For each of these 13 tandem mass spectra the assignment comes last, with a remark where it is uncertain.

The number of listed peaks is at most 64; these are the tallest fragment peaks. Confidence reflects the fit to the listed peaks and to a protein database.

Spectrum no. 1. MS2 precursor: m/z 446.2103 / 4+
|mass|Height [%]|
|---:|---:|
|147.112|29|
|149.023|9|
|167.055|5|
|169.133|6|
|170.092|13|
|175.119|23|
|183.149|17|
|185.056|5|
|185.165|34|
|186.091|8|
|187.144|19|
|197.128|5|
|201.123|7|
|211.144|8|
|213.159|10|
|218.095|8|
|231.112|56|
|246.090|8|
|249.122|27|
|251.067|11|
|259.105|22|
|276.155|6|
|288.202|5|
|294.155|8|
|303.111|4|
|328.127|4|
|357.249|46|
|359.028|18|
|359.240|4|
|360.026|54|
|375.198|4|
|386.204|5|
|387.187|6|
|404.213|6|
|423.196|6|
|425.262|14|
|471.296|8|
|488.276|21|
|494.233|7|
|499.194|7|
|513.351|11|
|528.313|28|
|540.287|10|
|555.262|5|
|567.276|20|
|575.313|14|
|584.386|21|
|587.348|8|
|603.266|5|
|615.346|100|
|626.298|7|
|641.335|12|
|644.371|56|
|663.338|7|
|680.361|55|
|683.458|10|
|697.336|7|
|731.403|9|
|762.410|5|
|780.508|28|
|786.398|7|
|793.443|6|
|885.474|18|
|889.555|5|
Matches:
1) K[+27.9949]HEAFESDLAAHQDR, 40%
2) other, 60%
Precursor neutral mass: 1780.812 Da
Ions assigned:
mz,ion
175.119,y1
294.155,b2
423.196,b3
494.233,b4
555.262,y4
626.298,y5
697.336,y6

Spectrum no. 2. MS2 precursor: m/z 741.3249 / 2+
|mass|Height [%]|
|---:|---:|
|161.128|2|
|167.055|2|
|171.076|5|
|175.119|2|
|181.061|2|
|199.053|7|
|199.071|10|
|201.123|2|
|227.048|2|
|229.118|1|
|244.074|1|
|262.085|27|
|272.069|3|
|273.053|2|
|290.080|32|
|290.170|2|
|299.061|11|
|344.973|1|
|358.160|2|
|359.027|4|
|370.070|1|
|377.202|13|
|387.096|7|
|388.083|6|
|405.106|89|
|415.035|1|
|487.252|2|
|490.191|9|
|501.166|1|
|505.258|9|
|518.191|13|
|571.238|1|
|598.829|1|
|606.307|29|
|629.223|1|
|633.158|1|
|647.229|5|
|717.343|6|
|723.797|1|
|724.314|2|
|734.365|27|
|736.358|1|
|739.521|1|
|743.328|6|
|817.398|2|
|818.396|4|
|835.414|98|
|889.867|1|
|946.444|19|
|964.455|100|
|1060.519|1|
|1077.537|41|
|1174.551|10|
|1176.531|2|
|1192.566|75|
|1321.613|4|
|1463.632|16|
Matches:
1) C[+57.0215]EDLETQTQSEK[+14.0157], 80%
2) C[+57.0215]EDLETQTQSE[+14.0157]K, 10%
The site of the modification is ambiguous.
Precursor neutral mass: 1480.635 Da
Ions assigned under the best match:
mz,ion
161.128,y1
201.123,int(DL-CO)
229.118,int(DL)
262.085,a2
272.069,b2-H2O
290.080,b2
290.170,y2
358.160,int(EDL)
377.202,y3
387.096,b3-H2O
405.106,b3
487.252,y4-H2O
505.258,y4
518.191,b4
606.307,y5
629.223,b5-H2O
647.229,b5
717.343,y6-NH3
734.365,y6
817.398,y7-H2O
835.414,y7
946.444,y8-H2O
964.455,y8
1060.519,y9-NH3
1077.537,y9
1174.551,y10-H2O
1192.566,y10
1321.613,y11

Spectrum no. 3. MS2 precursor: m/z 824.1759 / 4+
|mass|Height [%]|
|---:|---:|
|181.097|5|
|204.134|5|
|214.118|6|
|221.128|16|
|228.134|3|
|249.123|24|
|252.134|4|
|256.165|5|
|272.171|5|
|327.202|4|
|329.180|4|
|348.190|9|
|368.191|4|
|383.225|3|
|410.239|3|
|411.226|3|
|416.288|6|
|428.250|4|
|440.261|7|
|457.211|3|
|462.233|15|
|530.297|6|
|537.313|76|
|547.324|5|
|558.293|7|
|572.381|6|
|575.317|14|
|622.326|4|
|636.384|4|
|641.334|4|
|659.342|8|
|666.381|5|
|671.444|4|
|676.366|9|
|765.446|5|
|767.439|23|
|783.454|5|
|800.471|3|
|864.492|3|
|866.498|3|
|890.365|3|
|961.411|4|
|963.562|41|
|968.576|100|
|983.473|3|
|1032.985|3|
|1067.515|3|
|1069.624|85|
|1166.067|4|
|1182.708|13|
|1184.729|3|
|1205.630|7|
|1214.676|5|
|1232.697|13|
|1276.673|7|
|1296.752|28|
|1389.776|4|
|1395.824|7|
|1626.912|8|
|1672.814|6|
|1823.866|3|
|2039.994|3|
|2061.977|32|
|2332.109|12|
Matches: none found
Precursor neutral mass: 3292.674 Da

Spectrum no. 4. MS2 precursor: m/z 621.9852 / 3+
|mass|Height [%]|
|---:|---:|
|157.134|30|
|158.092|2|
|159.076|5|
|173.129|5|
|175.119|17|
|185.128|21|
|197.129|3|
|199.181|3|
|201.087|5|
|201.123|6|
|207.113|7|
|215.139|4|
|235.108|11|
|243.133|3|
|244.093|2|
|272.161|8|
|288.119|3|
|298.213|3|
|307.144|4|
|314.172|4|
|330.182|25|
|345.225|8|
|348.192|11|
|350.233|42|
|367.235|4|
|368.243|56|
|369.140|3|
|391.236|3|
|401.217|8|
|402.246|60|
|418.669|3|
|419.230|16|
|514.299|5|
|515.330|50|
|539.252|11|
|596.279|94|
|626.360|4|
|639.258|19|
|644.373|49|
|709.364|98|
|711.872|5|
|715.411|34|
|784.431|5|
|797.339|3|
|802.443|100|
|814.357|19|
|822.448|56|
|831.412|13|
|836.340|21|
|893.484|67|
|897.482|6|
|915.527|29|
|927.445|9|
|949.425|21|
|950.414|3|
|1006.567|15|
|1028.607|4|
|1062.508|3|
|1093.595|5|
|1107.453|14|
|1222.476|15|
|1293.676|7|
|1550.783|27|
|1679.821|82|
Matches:
1) ALEEQNELLSAELGGLR and a sodium ion in place of a proton (+21.982 Da), position not fixed by the fragments, 90%
Precursor neutral mass: 1862.934 Da
Ions assigned:
mz,ion
157.134,a2
158.092,y1-NH3
159.076,int(SA)
173.129,int(LS-CO)
175.119,y1
185.128,b2
201.087,int(AE)
201.123,int(LS)
215.139,int(LE-CO)
243.133,int(LE)
272.161,int(LSA)
288.119,int(SAE)
314.172,b3
345.225,y3
402.246,y4
515.330,y5
626.360,y6-H2O
644.373,y6
715.411,y7
784.431,y8-H2O
802.443,y8
831.412,y15-H2O++
836.340,b7
915.527,y9
949.425,b8
1028.607,y10
1062.508,b9
1293.676,y12
1550.783,y14
1679.821,y15

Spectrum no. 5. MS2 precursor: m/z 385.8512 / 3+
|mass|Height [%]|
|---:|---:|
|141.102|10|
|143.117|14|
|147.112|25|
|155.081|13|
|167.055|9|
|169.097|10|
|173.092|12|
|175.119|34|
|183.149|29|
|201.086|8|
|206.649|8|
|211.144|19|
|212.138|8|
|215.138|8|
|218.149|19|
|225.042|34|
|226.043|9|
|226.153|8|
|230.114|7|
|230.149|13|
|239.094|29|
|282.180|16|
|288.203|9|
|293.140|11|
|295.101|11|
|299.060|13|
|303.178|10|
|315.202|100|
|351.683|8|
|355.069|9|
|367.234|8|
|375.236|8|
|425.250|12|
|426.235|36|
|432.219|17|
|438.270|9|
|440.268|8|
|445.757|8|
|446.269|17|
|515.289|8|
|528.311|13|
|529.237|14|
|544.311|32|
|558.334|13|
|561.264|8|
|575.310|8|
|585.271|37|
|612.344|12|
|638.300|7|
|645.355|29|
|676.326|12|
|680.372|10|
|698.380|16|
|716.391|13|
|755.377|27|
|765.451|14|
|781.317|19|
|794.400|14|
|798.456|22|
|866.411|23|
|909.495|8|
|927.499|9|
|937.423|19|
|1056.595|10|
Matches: none found
Precursor neutral mass: 1154.532 Da

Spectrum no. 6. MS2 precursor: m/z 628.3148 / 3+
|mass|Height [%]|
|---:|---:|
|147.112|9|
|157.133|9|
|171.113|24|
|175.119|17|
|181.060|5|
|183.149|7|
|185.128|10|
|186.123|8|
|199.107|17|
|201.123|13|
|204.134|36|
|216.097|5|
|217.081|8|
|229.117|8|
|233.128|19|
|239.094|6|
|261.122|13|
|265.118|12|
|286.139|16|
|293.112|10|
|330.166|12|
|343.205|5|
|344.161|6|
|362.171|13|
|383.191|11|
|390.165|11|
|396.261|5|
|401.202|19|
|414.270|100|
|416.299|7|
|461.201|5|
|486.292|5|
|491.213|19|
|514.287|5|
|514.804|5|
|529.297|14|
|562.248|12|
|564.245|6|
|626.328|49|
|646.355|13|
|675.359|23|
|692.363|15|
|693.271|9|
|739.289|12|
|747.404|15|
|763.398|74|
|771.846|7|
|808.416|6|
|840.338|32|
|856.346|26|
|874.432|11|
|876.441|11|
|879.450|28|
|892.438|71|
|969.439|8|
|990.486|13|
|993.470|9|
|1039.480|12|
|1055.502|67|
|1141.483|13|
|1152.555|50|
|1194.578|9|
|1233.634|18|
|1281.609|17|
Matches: none found
Precursor neutral mass: 1881.923 Da

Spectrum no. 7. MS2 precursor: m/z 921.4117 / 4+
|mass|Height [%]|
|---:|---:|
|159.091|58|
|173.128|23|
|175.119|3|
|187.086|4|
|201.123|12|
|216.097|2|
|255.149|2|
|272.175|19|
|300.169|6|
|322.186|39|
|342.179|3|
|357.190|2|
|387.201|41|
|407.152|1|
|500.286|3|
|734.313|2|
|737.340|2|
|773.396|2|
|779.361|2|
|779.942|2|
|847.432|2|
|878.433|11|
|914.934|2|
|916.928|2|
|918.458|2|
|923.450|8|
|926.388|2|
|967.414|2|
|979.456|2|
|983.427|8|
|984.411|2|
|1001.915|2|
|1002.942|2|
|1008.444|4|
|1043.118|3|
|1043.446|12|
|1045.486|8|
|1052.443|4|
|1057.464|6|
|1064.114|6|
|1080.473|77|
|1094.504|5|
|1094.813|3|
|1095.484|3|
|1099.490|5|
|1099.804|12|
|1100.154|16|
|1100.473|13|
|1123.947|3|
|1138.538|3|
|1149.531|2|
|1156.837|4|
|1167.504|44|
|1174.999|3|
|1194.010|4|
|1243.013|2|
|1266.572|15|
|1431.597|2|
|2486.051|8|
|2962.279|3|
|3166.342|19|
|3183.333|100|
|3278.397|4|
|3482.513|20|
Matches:
1) SLWIGYSFLMHTAAGDEGGGQSLVSPGSC[+57.0215]LEDFR + a calcium ion in place of two protons (+37.947 Da) (site open), 40%
2) other, 60%
Precursor neutral mass: 3681.618 Da
Ions assigned:
mz,ion
159.091,immonium W
173.128,a2
175.119,y1
201.123,b2
216.097,int(QS)
272.175,int(LW-CO)
300.169,int(LW)
322.186,y2
357.190,int(WIG)
387.201,b3
500.286,b4
926.388,y7
983.427,y8
1080.473,y9
1099.490,y31+++
1167.504,y10
1243.013,y24++
1266.572,y11
3166.342,y30-NH3
3183.333,y30
3278.397,y31-H2O
3482.513,y32

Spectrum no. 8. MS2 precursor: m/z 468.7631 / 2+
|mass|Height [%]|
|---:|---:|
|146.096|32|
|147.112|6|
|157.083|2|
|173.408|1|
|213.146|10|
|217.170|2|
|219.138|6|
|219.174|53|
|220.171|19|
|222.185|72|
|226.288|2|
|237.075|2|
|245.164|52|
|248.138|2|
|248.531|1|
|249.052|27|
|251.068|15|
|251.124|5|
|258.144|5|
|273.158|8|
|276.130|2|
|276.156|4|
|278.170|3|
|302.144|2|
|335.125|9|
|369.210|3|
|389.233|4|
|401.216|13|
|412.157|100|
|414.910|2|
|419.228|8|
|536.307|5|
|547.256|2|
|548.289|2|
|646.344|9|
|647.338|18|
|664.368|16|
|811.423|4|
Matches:
1) [+26.0157]-VFQFLEK, 90%
Mods: an acetaldehyde adduct on the N-terminus | Bond coverage: 6 of 6 | Precursor neutral mass: 935.512 Da | Order not shown by the fragments: none
Ions assigned:
mz,ion
147.112,y1
245.164,a2
258.144,y2-H2O
273.158,b2
276.156,y2
389.233,y3
401.216,b3
536.307,y4
548.289,b4
646.344,y5-H2O
647.338,y5-NH3
664.368,y5
811.423,y6

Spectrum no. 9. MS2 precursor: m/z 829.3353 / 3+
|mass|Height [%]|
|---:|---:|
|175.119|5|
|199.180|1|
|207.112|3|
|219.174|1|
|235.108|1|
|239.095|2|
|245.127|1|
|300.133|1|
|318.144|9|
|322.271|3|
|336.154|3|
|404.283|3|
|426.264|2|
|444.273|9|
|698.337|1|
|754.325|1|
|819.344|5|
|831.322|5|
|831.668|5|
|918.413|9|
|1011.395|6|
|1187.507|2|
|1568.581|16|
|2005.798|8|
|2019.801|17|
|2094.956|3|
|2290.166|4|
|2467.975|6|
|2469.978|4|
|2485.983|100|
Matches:
1) FSTMPFLYC[+57.0215]NPGDVC[+57.0215]YYASR and a calcium ion in place of two protons (+37.947 Da), position not fixed by the fragments, 40%
2) other, 60%
Precursor neutral mass: 2484.984 Da
Ions assigned:
mz,ion
175.119,y1
207.112,a2
235.108,b2
245.127,y2-NH3
318.144,b3-H2O
336.154,b3
819.344,y6
918.413,y7
1568.581,b13
2019.801,y16
2485.983,prec

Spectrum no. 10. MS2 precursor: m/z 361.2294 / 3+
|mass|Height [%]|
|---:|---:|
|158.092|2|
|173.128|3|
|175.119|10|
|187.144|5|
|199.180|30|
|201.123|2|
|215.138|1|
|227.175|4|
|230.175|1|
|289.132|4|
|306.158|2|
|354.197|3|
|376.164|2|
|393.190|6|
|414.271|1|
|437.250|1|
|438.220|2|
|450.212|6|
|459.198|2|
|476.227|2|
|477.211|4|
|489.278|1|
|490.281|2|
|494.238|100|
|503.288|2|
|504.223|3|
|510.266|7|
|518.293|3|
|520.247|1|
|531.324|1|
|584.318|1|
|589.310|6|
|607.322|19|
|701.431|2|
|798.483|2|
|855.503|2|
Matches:
1) ILGPGLNK[+14.0157]AGK, 30%
2) ILGPGLNKAGK[+14.0157], 5%
3) other, 65%
The site of the modification is ambiguous.
Precursor neutral mass: 1080.666 Da
Ions assigned under the best match:
mz,ion
199.180,a2
227.175,b2
531.324,y5
701.431,y7
798.483,y8
855.503,y9

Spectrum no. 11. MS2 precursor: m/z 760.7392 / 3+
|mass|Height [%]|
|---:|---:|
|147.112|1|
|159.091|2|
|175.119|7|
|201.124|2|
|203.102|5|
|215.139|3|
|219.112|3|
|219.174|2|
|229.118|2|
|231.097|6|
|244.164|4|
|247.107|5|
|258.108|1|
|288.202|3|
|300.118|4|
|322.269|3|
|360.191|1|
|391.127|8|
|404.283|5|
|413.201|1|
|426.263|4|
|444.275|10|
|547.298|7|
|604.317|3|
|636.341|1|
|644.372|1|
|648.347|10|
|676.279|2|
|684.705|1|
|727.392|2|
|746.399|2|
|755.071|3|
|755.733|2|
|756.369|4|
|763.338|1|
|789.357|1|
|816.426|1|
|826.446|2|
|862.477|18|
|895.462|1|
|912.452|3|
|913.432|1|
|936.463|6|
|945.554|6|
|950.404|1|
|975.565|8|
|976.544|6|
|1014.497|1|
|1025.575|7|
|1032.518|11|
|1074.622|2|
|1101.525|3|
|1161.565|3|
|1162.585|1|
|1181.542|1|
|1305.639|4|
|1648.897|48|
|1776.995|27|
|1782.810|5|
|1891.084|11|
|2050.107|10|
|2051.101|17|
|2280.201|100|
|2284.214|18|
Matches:
1) TEC[+57.0215]IKPVVQEVLTITPFQR + a sodium ion in place of a proton (+21.982 Da) (site open), 90%
Precursor neutral mass: 2279.196 Da
Ions assigned:
mz,ion
175.119,y1
203.102,a2
215.139,int(LT)
231.097,b2
391.127,b3
547.298,y4
604.317,y10-H2O++
648.347,y5
755.071,prec-NH3+++
862.477,y7
945.554,y16++
975.565,y8
1074.622,y9
1305.639,b11
1648.897,y14
1776.995,y15
2050.107,y17
2051.101,y17 13C
2280.201,prec

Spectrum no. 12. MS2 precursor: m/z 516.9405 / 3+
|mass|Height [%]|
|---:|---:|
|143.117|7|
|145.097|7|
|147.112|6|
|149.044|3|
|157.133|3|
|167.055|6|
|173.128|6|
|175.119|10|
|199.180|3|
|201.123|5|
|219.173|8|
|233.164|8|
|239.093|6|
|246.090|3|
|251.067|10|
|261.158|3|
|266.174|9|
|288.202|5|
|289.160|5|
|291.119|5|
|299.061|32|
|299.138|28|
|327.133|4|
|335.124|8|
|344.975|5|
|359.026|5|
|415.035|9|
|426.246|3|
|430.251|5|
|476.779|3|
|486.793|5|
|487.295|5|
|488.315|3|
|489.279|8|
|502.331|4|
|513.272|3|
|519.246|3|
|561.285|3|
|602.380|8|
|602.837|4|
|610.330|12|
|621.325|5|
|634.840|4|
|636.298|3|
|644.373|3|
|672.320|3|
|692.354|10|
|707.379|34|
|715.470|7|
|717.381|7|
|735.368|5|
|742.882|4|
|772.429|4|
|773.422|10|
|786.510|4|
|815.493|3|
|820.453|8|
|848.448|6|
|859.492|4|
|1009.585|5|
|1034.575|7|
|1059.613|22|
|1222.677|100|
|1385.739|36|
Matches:
1) YYYSIK[+14.0157]DISIGGR, 90%
Mods: methylation on K6 | Bond coverage: 9 of 12 | Precursor neutral mass: 1547.800 Da | Order not shown by the fragments: D7-I8, S9-I10
Ions assigned:
mz,ion
173.128,int(SI-CO)
175.119,y1
201.123,int(SI)
289.160,y3
299.138,a2
327.133,b2
430.251,y8++
486.793,y9++
487.295,y9++ 13C
489.279,y5
602.837,y11-H2O++
717.381,y7
859.492,y8
1059.613,y10
1222.677,y11
1385.739,y12

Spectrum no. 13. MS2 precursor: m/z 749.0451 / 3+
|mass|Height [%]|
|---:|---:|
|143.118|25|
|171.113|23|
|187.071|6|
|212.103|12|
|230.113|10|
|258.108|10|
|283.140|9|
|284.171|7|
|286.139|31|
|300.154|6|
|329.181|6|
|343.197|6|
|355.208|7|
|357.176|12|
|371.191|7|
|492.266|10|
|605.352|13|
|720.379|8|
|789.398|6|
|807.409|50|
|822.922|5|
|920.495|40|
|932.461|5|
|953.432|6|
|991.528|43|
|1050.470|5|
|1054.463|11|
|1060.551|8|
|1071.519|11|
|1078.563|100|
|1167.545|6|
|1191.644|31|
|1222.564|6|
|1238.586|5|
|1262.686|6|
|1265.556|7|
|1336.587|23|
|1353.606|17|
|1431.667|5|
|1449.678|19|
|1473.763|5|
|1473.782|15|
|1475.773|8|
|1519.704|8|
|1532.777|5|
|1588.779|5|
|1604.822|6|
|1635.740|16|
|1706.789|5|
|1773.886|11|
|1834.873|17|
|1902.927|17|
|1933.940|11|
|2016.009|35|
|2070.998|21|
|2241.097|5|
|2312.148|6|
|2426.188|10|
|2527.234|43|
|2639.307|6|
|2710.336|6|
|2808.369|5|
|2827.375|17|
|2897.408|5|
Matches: no confident match
Precursor neutral mass: 2244.113 Da

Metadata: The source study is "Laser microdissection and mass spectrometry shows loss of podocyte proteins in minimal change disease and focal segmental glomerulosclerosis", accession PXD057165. Biological source: Homo sapiens. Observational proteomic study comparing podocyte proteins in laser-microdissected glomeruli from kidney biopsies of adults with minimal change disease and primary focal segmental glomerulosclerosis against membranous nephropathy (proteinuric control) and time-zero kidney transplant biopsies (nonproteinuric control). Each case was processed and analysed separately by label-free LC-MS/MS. The proteins underwent trypsin digestion. What were the spectra measured on? Q Exactive.